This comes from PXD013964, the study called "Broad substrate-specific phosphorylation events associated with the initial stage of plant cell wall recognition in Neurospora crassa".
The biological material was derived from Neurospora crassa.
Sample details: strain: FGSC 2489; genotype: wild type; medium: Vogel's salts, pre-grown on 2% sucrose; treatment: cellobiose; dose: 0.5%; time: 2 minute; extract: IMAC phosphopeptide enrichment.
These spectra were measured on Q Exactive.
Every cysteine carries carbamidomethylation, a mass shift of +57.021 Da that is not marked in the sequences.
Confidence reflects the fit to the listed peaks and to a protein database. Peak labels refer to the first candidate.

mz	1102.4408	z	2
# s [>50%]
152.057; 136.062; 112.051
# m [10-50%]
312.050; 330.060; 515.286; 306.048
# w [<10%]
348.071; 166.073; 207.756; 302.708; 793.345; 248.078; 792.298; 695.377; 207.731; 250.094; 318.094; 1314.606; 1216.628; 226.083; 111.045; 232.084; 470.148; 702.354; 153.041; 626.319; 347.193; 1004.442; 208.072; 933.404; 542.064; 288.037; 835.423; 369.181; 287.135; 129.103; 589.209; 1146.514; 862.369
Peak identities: none
Likeliest peptide: not identified